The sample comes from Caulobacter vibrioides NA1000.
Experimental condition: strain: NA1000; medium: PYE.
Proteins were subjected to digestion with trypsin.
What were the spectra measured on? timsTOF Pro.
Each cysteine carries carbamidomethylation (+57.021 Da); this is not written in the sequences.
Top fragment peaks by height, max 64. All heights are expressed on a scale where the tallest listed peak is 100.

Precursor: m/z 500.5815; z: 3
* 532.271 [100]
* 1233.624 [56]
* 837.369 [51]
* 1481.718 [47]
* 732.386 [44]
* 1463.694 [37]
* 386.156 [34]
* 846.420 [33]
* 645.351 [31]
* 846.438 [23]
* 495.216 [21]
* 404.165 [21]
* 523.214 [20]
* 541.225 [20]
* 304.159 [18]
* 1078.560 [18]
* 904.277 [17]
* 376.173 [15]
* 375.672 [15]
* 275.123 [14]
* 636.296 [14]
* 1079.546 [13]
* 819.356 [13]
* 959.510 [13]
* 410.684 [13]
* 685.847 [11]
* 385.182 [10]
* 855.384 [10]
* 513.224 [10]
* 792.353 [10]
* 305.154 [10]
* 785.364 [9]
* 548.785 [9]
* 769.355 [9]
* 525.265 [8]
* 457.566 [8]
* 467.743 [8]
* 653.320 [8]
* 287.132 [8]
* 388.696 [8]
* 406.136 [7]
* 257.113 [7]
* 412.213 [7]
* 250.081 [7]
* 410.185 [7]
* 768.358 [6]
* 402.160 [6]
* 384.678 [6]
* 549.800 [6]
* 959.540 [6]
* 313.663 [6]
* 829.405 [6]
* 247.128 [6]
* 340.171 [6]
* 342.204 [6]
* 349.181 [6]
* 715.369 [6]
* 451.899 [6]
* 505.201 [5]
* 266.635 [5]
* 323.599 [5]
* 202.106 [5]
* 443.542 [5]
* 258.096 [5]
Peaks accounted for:
304.159: y2
532.271: y4
266.635: y4 2+
645.351: y5
732.386: y6
846.438: y7
959.510: y8
548.785: y9 2+
1233.624: y10
685.847: y11 2+
457.566: y11 3+
404.165: b3
541.225: b4
768.358: b6
384.678: b6 2+
855.384: b7
287.132: y2-NH3
402.160: y3-NH3
715.369: y6-NH3
829.405: y7-NH3
1078.560: y9-H2O
1079.546: y9-NH3
386.156: b3-H2O
523.214: b4-H2O
636.296: b5-H2O
375.672: b6-H2O 2+
837.369: b7-H2O
376.173: a3
247.128: internal HH-CO
275.123: internal HH
525.265: internal HHHL
Hits:
- EHHHLNSLIDRE, 99%
Modifications: none; Monoisotopic mass: 1498.7277 Da; Precursor error: -3.3 ppm; Explained intensity: 63%; Backbone bonds with an ion: 9 of 11; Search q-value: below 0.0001; Source protein: Metal-dependent hydrolase (CCNA_01406, A0A0H3C6G1); Location: 90-101; Measured neutral mass: 1498.723 Da; Termini: one end was not made by the enzyme; Order taken from the database: I9-D10, R11-E12